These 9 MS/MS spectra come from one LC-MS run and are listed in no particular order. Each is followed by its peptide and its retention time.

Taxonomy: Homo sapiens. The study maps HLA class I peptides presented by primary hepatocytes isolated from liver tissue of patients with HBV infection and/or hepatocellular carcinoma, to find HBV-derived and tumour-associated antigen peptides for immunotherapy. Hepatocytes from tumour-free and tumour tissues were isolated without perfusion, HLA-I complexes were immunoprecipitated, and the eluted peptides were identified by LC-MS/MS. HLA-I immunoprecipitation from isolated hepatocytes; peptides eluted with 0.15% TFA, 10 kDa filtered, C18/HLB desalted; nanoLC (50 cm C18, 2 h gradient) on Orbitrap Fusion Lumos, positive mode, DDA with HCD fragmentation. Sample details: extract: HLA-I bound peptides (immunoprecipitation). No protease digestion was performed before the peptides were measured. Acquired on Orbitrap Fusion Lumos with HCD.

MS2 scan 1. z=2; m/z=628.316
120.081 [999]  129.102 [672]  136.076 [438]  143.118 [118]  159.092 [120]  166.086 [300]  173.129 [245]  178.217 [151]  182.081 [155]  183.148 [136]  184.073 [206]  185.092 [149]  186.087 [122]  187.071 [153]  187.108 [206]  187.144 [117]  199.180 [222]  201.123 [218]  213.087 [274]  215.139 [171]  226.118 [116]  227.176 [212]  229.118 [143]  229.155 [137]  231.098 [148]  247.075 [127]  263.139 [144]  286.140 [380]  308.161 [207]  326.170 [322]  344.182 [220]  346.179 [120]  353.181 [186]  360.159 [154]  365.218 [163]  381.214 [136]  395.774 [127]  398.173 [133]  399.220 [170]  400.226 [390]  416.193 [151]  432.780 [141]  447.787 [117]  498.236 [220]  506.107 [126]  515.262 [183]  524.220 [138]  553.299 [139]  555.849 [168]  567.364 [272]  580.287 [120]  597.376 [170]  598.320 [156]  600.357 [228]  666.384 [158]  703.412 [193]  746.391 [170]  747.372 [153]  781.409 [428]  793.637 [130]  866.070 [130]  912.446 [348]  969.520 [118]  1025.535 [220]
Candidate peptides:
1. ETLMDLSTKAF - almost certain
Fragment annotation: 120.081 immonium F | 781.409 y_7 | 912.446 y_8 | 326.170 b_3-H2O | 166.086 y_1 | 213.087 b_2-H2O | 344.182 b_3 | 1025.535 y_9 | 365.218 y_3 | 666.384 y_6 | 360.159 internal-LMD | 231.098 b_2 | 553.299 y_5 | 346.179 internal-TLM
RT: 81.0 min

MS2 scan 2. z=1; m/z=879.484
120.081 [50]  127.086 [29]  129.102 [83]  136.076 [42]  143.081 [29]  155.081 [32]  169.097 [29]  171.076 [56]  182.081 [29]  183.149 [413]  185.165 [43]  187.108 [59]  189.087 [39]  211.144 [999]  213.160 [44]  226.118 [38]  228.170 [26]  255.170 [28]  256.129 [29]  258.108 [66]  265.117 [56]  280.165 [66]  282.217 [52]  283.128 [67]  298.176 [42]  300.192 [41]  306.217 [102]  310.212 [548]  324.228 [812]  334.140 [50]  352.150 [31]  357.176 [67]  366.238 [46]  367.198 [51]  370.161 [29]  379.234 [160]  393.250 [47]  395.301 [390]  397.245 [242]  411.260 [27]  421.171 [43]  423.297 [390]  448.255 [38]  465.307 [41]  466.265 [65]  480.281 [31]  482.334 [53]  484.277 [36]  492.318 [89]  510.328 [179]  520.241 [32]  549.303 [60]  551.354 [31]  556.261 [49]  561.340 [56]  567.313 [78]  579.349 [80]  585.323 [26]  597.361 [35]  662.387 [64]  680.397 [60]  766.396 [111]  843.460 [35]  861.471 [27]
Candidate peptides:
1. LPLVSSTY - almost certain
Fragment annotation: 211.144 b_2 | 324.228 b_3 | 310.212 internal-PLV | 183.149 a_2 | 395.301 a_4 | 423.297 b_4 | 397.245 internal-PLVS | 510.328 b_5 | 766.396 y_7 | 492.318 b_5-H2O | 579.349 b_6-H2O | 283.128 y_2 | 680.397 b_7-H2O | 187.108 internal-VS | 265.117 y_2-H2O | 171.076 internal-ST-H2O | 482.334 a_5 | 556.261 y_5 | 213.160 internal-LV | 185.165 internal-LV-CO | 136.076 immonium Y | 300.192 internal-LVS | 189.087 internal-ST | 484.277 internal-PLVSS | 597.361 b_6 | 352.150 y_3-H2O | 182.081 y_1 | 169.097 internal-VS-H2O | 370.161 y_3 | 861.471 parent-H2O | 585.323 internal-PLVSST
RT: 72.2 min

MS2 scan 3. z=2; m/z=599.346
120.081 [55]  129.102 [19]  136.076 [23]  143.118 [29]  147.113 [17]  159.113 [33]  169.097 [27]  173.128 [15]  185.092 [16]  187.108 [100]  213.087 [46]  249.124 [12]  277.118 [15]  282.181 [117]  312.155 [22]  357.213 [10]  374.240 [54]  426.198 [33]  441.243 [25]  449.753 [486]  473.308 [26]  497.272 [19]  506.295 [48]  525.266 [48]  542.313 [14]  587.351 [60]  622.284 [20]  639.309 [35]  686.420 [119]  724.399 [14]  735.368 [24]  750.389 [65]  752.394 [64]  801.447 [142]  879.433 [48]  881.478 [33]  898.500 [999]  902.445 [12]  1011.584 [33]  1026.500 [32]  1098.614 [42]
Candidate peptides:
1. VSIPDVNVNLK - almost certain
Fragment annotation: 898.500 y_8 | 449.753 y_8++ | 801.447 y_7 | 686.420 y_6 | 282.181 b_3-H2O | 187.108 b_2 | 587.351 y_5 | 374.240 y_3 | 506.295 y_9++ | 525.266 internal-PDVNV | 213.087 internal-PD | 1098.614 y_10 | 639.309 internal-PDVNVN | 159.113 a_2 | 881.478 y_8-NH3 | 1011.584 y_9 | 426.198 internal-PDVN | 169.097 b_2-H2O | 473.308 y_4 | 441.243 y_8-NH3++ | 312.155 internal-PDV | 129.102 y_1-H2O | 147.113 y_1 | 185.092 internal-PD-CO | 357.213 y_3-NH3
Likely also present: GLFEGQRNYL (2+, m/z 598.81): 750.389 y_6 | 879.433 y_7 | 902.445 b_8 | 1026.500 y_8
RT: 69.5 min

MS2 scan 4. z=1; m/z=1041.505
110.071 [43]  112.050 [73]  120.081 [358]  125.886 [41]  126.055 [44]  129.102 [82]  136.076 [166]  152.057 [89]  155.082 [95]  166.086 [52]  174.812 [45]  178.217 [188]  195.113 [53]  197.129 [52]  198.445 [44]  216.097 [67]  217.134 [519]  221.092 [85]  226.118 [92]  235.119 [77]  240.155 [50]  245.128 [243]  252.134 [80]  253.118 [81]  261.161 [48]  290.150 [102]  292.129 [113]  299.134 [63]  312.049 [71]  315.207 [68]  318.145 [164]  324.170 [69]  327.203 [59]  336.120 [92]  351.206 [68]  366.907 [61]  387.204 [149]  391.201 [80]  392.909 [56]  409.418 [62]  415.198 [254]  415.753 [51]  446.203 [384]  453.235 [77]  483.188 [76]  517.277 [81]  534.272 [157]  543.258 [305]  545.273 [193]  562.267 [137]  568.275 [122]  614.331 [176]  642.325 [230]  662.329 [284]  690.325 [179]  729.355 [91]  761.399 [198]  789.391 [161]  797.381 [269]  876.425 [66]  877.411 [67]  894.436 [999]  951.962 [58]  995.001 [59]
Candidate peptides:
1. FPPGYQVSF - almost certain
Fragment annotation: 894.436 y_8 | 217.134 a_2 | 446.203 internal-PGYQ | 120.081 immonium F | 543.258 internal-PPGYQ | 662.329 a_6 | 797.381 y_7 | 415.198 internal-PPGY | 245.128 b_2 | 642.325 internal-PPGYQV | 761.399 a_7 | 545.273 internal-PGYQV | 690.325 b_6 | 136.076 immonium Y | 318.145 internal-PGY | 789.391 b_7 | 534.272 a_5 | 562.267 b_5 | 253.118 y_2 | 252.134 internal-PPG | 877.411 y_8-NH3 | 876.425 b_8 | 166.086 y_1
RT: 85.0 min

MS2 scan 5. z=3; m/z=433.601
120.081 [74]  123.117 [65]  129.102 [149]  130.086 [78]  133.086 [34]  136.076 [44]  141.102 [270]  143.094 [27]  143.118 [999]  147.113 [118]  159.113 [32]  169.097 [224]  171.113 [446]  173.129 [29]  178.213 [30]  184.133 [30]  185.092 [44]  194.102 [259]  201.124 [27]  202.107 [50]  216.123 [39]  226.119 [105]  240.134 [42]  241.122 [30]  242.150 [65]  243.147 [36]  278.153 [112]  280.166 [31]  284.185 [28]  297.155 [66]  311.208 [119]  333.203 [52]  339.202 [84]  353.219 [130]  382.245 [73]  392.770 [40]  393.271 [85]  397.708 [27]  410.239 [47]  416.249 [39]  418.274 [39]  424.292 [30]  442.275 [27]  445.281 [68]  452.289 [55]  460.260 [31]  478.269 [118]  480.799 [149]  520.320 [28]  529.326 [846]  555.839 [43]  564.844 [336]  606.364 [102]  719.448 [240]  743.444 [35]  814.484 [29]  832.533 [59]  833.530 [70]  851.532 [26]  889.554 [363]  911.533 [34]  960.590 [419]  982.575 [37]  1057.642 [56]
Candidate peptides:
1. AVAPAGILKSIMK - almost certain
Fragment annotation: 143.118 a_2 | 529.326 y_10++ | 171.113 b_2 | 960.590 y_9 | 889.554 y_8 | 564.844 y_11++ | 141.102 internal-AP-CO | 719.448 y_6 | 169.097 internal-AP | 129.102 y_1-H2O | 480.799 y_9++ | 353.219 y_10+++ | 311.208 a_4 | 478.269 y_4 | 147.113 y_1 | 278.153 y_2 | 226.119 internal-PAG | 606.364 y_5 | 339.202 b_4 | 130.086 y_1-NH3 | 382.245 a_5 | 445.281 y_8++ | 297.155 internal-APAG | 242.150 b_3 | 832.533 y_7 | 1057.642 y_10 | 452.289 internal-PAGIL | 410.239 b_5 | 555.839 y_11-H2O++ | 240.134 internal-APA | 460.260 y_4-H2O | 173.129 internal-SI-CO | 520.320 y_10-H2O++ | 201.124 internal-SI
RT: 76.1 min

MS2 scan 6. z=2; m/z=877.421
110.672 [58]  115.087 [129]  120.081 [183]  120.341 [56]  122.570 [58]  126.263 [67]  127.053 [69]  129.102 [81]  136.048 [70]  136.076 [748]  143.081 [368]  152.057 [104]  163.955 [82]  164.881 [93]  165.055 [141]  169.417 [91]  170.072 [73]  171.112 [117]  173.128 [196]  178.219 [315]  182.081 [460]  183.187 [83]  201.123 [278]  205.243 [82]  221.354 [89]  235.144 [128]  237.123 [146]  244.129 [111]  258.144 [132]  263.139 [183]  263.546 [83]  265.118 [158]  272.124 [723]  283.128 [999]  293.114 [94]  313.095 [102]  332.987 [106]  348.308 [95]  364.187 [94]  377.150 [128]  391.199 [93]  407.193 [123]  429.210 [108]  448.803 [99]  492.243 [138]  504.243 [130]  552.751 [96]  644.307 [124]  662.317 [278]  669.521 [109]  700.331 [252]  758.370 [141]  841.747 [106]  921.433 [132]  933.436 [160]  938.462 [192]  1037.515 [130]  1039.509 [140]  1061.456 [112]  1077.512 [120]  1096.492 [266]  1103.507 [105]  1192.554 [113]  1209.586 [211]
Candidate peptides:
1. AAEYPSVTNYLYVTY - almost certain
Fragment annotation: 283.128 y_2 | 136.076 immonium Y | 272.124 b_3 | 182.081 y_1 | 143.081 b_2 | 662.317 internal-PSVTNY | 201.123 internal-VT | 1096.492 b_10 | 700.331 b_7-H2O | 1209.586 b_11 | 173.128 internal-VT-CO | 263.139 internal-YV | 933.436 b_9 | 265.118 y_2-H2O | 492.243 internal-TNYL | 115.087 a_2 | 235.144 internal-YV-CO | 1192.554 b_11-NH3 | 244.129 a_3 | 293.114 internal-EY | 364.187 y_3-H2O | 391.199 internal-NYL
RT: 92.5 min

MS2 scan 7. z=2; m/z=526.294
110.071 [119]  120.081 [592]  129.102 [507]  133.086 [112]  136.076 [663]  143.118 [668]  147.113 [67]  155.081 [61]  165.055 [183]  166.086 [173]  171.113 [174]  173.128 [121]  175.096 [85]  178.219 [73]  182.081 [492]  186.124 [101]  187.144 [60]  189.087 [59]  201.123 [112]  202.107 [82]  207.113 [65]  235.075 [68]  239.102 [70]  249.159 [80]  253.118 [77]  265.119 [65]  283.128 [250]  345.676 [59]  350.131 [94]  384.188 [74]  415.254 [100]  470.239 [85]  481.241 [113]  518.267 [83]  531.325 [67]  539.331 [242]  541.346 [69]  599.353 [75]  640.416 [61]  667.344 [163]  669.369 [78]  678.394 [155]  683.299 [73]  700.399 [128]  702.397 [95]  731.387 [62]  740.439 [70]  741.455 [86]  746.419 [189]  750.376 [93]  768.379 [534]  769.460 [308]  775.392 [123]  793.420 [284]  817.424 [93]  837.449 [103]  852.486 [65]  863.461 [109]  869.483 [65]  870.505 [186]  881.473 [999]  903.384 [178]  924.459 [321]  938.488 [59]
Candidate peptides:
1. GIITRVETY - almost certain
Fragment annotation: 881.473 y_7 | 143.118 a_2 | 136.076 immonium Y | 182.081 y_1 | 769.460 b_7 | 283.128 y_2 | 870.505 b_8 | 171.113 b_2 | 667.344 y_5 | 863.461 y_7-H2O | 750.376 y_6-H2O | 541.346 b_5 | 265.119 y_2-H2O | 852.486 b_8-H2O | 640.416 b_6
RT: 57.7 min

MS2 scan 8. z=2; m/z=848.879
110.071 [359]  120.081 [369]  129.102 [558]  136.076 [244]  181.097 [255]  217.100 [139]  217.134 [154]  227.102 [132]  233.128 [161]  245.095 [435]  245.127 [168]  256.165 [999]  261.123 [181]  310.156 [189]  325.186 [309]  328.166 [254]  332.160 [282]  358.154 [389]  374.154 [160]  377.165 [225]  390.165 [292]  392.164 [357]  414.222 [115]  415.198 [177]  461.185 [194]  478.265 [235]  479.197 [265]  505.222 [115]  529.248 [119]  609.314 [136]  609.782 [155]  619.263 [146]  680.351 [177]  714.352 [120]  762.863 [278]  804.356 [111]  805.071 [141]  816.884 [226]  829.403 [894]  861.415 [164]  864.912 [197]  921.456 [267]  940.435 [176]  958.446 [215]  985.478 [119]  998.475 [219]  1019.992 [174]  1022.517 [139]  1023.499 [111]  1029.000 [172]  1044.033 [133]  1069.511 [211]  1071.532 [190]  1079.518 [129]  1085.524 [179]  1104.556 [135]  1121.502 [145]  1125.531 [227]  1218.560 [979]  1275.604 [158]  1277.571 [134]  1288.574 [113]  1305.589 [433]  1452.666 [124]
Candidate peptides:
1. M(ox)PFSPYEPLNFHAM - almost certain
Fragment annotation: 1218.560 y_10 | 829.403 y_7 | 245.095 b_2 | 1305.589 y_11 | 358.154 y_3 | 120.081 immonium F | 110.071 immonium H | 392.164 b_3 | 325.186 internal-PLN | 390.165 internal-PYE | 332.160 internal-PFS | 479.197 b_4 | 181.097 b_2-CH4SO | 328.166 b_3-CH4SO | 136.076 immonium Y | 816.884 parent-CH4SO++ | 958.446 y_8 | 461.185 b_4-H2O | 261.123 internal-PY | 680.351 internal-PLNFHA | 415.198 y_7++ | 940.435 y_8-H2O | 245.127 internal-PF | 233.128 internal-PY-CO | 374.154 b_3-H2O | 1275.604 b_11-CH4SO | 609.782 y_10++ | 217.134 internal-PF-CO | 619.263 y_5 | 1121.502 y_9 | 217.100 a_2 | 609.314 internal-PLNFH | 227.102 internal-EP | 1452.666 y_12 | 505.222 y_4 | 1288.574 y_11-NH3 | 804.356 b_7-CH4SO
RT: 85.4 min

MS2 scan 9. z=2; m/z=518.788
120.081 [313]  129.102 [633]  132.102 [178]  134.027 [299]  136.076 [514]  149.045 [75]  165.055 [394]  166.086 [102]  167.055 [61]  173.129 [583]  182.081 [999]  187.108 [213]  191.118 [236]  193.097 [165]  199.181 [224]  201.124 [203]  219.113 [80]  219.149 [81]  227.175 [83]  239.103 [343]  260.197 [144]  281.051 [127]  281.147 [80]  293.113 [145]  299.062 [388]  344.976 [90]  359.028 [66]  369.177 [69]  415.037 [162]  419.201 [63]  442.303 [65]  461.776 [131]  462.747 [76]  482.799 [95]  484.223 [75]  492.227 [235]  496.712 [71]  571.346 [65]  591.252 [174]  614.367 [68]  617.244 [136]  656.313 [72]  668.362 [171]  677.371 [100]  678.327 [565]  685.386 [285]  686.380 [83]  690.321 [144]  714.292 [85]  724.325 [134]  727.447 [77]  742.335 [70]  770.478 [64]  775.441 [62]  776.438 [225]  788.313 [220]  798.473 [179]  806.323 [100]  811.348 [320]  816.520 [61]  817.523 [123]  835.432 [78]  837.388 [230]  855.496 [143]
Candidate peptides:
1. KLTVENIGY - almost certain
Fragment annotation: 182.081 y_1 | 136.076 immonium Y | 239.103 y_2 | 685.386 b_6 | 798.473 b_7 | 668.362 b_6-NH3 | 855.496 b_8 | 442.303 b_4 | 571.346 b_5 | 770.478 a_7
RT: 59.6 min